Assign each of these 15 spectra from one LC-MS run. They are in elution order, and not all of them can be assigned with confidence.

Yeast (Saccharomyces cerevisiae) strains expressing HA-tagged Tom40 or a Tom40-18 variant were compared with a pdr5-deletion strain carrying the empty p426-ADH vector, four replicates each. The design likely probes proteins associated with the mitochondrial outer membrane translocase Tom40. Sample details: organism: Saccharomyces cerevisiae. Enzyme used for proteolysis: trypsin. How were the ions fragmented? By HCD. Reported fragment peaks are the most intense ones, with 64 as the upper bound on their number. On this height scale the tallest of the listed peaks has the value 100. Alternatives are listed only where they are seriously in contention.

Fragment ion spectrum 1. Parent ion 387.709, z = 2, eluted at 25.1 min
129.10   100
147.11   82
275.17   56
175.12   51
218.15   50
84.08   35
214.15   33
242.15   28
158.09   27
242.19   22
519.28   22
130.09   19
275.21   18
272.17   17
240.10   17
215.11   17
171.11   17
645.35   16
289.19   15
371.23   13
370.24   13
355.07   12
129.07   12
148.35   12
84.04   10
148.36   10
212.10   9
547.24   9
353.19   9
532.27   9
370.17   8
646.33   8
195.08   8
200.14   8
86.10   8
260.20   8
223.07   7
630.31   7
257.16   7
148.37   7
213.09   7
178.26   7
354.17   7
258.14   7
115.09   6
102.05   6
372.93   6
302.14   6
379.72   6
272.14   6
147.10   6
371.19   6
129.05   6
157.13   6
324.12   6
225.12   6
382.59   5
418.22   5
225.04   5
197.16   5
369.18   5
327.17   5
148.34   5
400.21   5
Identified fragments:
m/z 147.11: y1
m/z 218.15: y2
m/z 289.19: y3
m/z 418.22: y4
m/z 171.11: b2
m/z 129.10: y1-H2O
m/z 130.09: y1-NH3
m/z 200.14: y2-H2O
m/z 400.21: y4-H2O
m/z 84.04: imm. E-H2O
m/z 84.08: imm. K-NH3
m/z 86.10: imm. L/I
m/z 102.05: imm. E
Candidate: GIWEAAK
Certainty: favoured, 70%
Runners-up: KNNEAAK - outside chance, 10%

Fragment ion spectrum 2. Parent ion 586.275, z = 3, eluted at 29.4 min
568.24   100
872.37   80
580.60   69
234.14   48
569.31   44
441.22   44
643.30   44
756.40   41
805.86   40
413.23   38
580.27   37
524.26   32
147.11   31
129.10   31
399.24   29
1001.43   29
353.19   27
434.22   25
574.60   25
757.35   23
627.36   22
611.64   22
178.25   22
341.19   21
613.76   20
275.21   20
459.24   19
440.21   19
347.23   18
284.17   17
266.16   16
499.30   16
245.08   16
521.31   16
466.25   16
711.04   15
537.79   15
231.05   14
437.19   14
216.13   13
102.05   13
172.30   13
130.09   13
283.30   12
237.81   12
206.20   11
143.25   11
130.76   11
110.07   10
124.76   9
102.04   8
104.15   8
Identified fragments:
m/z 147.11: y1
m/z 275.21: y2
m/z 499.30: y4
m/z 627.36: y5
m/z 756.40: y6
m/z 399.24: b3
m/z 643.30: b5
m/z 757.35: b6
m/z 872.37: b7
m/z 1001.43: b8
m/z 805.86: b13++
m/z 129.10: y1-H2O
m/z 130.09: y1-NH3
m/z 434.22: y7-H2O++
m/z 580.27: parent-H2O+++
m/z 580.60: parent-NH3+++
m/z 245.08: int ED
m/z 266.16: int HK
m/z 102.05: imm. E
m/z 110.07: imm. H
Candidate: RLEEDNDEEQSHKK
Certainty: secure, 99%
Chemical formula: C70H113N23O30

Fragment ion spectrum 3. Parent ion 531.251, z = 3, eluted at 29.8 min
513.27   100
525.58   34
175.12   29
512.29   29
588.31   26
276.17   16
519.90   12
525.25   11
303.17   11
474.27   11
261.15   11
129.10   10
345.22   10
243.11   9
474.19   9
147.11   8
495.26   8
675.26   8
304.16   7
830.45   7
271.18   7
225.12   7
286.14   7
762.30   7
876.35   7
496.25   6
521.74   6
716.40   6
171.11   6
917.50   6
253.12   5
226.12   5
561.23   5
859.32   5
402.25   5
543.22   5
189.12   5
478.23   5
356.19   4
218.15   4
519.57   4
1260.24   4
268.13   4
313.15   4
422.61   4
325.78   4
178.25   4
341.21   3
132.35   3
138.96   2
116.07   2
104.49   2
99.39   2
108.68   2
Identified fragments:
m/z 175.12: y1
m/z 345.22: y3
m/z 474.27: y4
m/z 588.31: y5
m/z 716.40: y6
m/z 830.45: y7
m/z 474.19: b4
m/z 561.23: b5
m/z 675.26: b6
m/z 762.30: b7
m/z 876.35: b8
m/z 271.18: y2-NH3
m/z 286.14: y5-NH3++
m/z 543.22: b5-H2O
m/z 859.32: b8-NH3
m/z 525.25: parent-H2O+++
m/z 525.58: parent-NH3+++
Candidate: RSDDSNSNKNEGIR
Certainty: secure, 99%
Chemical formula: C60H102N24O27

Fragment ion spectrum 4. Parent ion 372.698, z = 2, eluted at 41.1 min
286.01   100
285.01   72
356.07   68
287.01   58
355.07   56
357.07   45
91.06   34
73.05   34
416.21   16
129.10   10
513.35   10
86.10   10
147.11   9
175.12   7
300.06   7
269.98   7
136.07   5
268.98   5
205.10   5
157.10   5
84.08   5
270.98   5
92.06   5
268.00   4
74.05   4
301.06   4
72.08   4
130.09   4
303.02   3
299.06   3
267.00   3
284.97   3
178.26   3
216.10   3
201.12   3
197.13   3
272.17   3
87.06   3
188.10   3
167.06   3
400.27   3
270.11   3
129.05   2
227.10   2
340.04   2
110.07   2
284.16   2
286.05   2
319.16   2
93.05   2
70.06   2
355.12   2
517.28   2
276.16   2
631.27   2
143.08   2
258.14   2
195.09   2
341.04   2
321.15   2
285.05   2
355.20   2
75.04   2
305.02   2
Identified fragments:
m/z 147.11: y1
m/z 319.16: y3
m/z 416.21: y4
m/z 216.10: b2
m/z 129.10: y1-H2O
m/z 130.09: y1-NH3
m/z 87.06: a1
m/z 188.10: a2
m/z 70.06: imm. P
m/z 84.08: imm. K-NH3
m/z 86.10: imm. L/I
Candidate: NTIPGDK
Certainty: probable, 90%
Chemical formula: C31H53N9O12

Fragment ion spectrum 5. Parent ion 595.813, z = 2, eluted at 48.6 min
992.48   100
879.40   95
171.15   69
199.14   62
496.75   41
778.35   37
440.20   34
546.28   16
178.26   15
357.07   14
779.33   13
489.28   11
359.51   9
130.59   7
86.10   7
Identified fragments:
m/z 489.28: y4
m/z 778.35: y6
m/z 879.40: y7
m/z 440.20: y7++
m/z 992.48: y8
m/z 496.75: y8++
m/z 546.28: y9++
m/z 199.14: b2
m/z 171.15: a2
m/z 86.10: imm. L/I
Candidate: VVITC[+71.0371]DEGKR
Certainty: probable, 90%

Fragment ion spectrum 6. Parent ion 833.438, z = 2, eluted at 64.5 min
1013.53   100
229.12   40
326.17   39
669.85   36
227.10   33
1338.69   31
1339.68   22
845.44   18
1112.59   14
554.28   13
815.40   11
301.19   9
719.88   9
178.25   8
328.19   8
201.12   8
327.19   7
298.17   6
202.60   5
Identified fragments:
m/z 845.44: y7
m/z 1013.53: y9
m/z 1112.59: y10
m/z 1338.69: y12
m/z 669.85: y12++
m/z 229.12: b2
m/z 328.19: b3
m/z 554.28: b5
m/z 201.12: a2
m/z 227.10: int PE
m/z 326.17: int EVP
Candidate: VEVPEVPAPTKNEEK
Certainty: probable, 90%
Chemical formula: C73H120N18O26

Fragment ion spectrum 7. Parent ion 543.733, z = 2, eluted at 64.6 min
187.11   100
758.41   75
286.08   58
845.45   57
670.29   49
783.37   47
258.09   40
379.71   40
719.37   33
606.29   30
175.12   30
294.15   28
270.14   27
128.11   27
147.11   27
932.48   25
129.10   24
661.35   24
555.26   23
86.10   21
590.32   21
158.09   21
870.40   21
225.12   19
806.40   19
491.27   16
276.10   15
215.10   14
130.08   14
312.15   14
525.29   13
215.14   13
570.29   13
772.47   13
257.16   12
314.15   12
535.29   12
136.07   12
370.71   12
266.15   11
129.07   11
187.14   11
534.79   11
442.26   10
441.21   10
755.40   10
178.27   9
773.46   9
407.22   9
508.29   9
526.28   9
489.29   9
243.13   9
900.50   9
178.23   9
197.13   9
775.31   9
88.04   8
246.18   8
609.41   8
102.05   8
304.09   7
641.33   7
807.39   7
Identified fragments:
m/z 147.11: y1
m/z 294.15: y2
m/z 441.21: y3
m/z 555.26: y4
m/z 670.29: y5
m/z 783.37: y6
m/z 304.09: b2
m/z 129.10: y1-H2O
m/z 130.08: y1-NH3
m/z 606.29: y5-CH4SO
m/z 719.37: y6-CH4SO
m/z 286.08: b2-H2O
m/z 775.31: b6-H2O
m/z 102.05: a1
m/z 276.10: a2
m/z 86.10: imm. L/I
m/z 88.04: imm. D
Candidate: EC[+71.0371]LDNFM[+15.9949]K
Certainty: probable, 90%

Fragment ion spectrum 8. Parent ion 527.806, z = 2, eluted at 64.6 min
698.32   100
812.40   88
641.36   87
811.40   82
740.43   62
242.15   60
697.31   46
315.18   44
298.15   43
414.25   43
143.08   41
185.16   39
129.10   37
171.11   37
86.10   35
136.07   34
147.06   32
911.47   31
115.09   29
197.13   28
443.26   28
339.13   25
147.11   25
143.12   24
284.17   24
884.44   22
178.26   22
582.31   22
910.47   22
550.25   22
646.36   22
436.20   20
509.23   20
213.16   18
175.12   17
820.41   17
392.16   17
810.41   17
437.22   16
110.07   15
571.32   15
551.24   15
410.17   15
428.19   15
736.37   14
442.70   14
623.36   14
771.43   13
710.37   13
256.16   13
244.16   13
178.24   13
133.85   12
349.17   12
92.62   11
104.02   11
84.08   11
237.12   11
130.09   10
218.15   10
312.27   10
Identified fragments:
m/z 147.11: y1
m/z 218.15: y2
m/z 443.26: y4
m/z 641.36: y6
m/z 740.43: y7
m/z 315.18: b2
m/z 414.25: b3
m/z 129.10: y1-H2O
m/z 130.09: y1-NH3
m/z 623.36: y6-H2O
m/z 298.15: b2-NH3
m/z 84.08: imm. K-NH3
Candidate: WKVPTPQAK
Certainty: secure, 98%
Chemical formula: C50H79N13O12

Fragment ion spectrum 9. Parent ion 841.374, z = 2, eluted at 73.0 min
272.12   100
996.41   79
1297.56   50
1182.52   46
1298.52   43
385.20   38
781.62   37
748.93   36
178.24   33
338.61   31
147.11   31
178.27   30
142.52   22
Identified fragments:
m/z 996.41: y9
m/z 1182.52: y11
m/z 1297.56: y12
m/z 272.12: b3
m/z 385.20: b4
Candidate: DGVLDSVTDQDSKDST
Certainty: probable, 90%
Chemical formula: C66H108N18O33

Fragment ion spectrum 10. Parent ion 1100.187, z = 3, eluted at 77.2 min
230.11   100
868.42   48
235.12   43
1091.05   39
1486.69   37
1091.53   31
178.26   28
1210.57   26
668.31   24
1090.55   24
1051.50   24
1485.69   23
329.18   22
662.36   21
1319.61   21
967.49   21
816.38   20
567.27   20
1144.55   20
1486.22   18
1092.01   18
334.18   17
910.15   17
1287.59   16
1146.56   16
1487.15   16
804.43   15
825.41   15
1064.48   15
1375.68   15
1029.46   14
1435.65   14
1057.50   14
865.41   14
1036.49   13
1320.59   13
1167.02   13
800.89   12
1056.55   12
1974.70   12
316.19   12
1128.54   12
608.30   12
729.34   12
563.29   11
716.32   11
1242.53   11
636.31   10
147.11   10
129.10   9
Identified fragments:
m/z 147.11: y1
m/z 567.27: y4
m/z 668.31: y5
m/z 868.42: y7
m/z 967.49: y8
m/z 1210.57: y10
m/z 1029.46: y17++
m/z 1485.69: y25++
m/z 230.11: b2
m/z 329.18: b3
m/z 563.29: b5
m/z 662.36: b6
m/z 825.41: b7
m/z 1057.50: b9
m/z 1144.55: b10
m/z 129.10: y1-H2O
m/z 804.43: y7-CH4SO
m/z 1375.68: y12-CH4SO
m/z 1036.49: b18-NH3++
m/z 334.18: int VPH
m/z 729.34: int PHVYTM
Candidate: TQVPHVYTMSPTKEEMTQNEVSITC[+71.0371]M[+15.9949]VK
Certainty: probable, 90%

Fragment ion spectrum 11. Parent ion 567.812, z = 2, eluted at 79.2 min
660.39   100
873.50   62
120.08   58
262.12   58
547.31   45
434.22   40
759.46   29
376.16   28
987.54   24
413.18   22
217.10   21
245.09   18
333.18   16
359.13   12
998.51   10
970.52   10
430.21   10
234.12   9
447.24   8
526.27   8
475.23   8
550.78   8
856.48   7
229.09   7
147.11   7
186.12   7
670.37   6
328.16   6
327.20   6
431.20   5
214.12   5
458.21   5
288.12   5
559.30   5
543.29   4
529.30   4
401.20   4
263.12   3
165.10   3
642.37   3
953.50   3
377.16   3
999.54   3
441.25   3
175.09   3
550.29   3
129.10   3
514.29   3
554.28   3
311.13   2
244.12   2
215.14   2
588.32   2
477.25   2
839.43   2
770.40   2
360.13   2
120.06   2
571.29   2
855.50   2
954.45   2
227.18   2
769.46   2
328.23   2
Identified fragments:
m/z 147.11: y1
m/z 333.18: y3
m/z 434.22: y4
m/z 547.31: y5
m/z 660.39: y6
m/z 759.46: y7
m/z 873.50: y8
m/z 987.54: y9
m/z 262.12: b2
m/z 376.16: b3
m/z 475.23: b4
m/z 588.32: b5
m/z 129.10: y1-H2O
m/z 529.30: y5-H2O
m/z 855.50: y8-H2O
m/z 856.48: y8-NH3
m/z 970.52: y9-NH3
m/z 245.09: b2-NH3
m/z 359.13: b3-NH3
m/z 458.21: b4-NH3
m/z 571.29: b5-NH3
m/z 234.12: a2
m/z 447.24: a4
m/z 559.30: parent-NH3++
m/z 186.12: int NV-CO
m/z 214.12: int NV
m/z 215.14: int LT
m/z 229.09: int NN
m/z 288.12: int TAD
m/z 327.20: int NVL
m/z 328.16: int NNV
m/z 401.20: int LTAD
m/z 120.08: imm. F
Candidate: FNNVLLTADK
Certainty: secure, 99%
Chemical formula: C51H83N13O16

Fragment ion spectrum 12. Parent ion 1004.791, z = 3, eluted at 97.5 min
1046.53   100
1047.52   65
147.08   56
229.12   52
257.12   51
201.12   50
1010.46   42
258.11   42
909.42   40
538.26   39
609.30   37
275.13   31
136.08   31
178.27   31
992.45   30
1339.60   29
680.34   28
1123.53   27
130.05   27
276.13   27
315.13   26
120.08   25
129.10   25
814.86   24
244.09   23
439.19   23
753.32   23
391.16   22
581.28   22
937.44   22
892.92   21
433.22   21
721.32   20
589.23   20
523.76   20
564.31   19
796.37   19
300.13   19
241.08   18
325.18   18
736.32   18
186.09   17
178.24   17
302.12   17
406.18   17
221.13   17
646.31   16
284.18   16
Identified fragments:
m/z 147.08: y1
m/z 275.13: y2
m/z 736.32: y6
m/z 439.19: b4
m/z 538.26: b5
m/z 609.30: b6
m/z 680.34: b7
m/z 909.42: b9
m/z 1010.46: b10
m/z 1123.53: b11
m/z 1339.60: b13
m/z 130.05: y1-NH3
m/z 257.12: y2-H2O
m/z 258.11: y2-NH3
m/z 992.45: b10-H2O
m/z 300.13: int GNQ
m/z 391.16: int NEF
m/z 120.08: imm. F
m/z 136.08: imm. Y
Candidate: VSDHVAANDTITDYGNQAIQYANEFQQ
Certainty: probable, 90%
Chemical formula: C129H190N36O48

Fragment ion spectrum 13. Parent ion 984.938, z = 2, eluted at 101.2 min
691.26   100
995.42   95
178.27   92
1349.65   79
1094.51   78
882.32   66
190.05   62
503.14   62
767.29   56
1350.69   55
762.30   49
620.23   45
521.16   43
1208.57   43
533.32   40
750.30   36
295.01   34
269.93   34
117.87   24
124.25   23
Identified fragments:
m/z 995.42: y9
m/z 1094.51: y10
m/z 1349.65: y13
m/z 190.05: b1
m/z 521.16: b4
m/z 620.23: b5
m/z 691.26: b6
m/z 762.30: b7
m/z 750.30: y7-NH3
m/z 503.14: b4-H2O
Candidate: [+42.0106]-M[+15.9949]DSEVAALVIDNGSGMC[+71.0371]K
Certainty: probable, 90%

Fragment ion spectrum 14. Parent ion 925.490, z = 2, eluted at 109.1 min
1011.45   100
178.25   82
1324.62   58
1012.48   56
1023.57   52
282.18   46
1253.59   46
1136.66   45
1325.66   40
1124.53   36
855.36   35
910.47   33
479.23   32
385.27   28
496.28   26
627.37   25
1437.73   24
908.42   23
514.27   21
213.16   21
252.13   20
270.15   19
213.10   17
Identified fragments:
m/z 479.23: y4
m/z 855.36: y7
m/z 1011.45: y9
m/z 1124.53: y10
m/z 1253.59: y11
m/z 1324.62: y12
m/z 1437.73: y13
m/z 213.16: b2
m/z 282.18: b3-H2O
Candidate: VLSLLAELGVNFDC[+71.0371]ASK
Certainty: probable, 90%

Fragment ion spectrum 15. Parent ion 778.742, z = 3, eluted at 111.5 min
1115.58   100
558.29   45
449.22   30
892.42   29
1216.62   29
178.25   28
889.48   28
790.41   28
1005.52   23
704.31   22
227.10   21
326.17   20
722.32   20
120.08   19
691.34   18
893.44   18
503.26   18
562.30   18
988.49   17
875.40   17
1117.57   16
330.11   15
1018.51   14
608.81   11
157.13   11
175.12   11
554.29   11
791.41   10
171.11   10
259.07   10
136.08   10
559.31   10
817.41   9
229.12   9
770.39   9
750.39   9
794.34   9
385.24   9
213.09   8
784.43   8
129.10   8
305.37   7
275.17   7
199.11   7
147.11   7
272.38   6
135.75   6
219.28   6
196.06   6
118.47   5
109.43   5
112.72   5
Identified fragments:
m/z 147.11: y1
m/z 275.17: y2
m/z 449.22: y3
m/z 562.30: y4
m/z 691.34: y5
m/z 790.41: y6
m/z 889.48: y7
m/z 1018.51: y8
m/z 1115.58: y9
m/z 558.29: y9++
m/z 1216.62: y10
m/z 608.81: y10++
m/z 722.32: b6
m/z 892.42: b8
m/z 1005.52: b9
m/z 129.10: y1-H2O
m/z 213.09: b2-CH4SO
m/z 259.07: b2-H2O
m/z 330.11: b3-H2O
m/z 704.31: b6-H2O
m/z 875.40: b8-NH3
m/z 988.49: b9-NH3
m/z 171.11: int LG
m/z 199.11: int TP
m/z 227.10: int PE
m/z 229.12: int EV
m/z 326.17: int PEV
m/z 385.24: int GLLT
m/z 120.08: imm. F
Candidate: EM[+15.9949]AFNLLGLLTPEVVELC[+71.0371]QK
Certainty: probable, 90%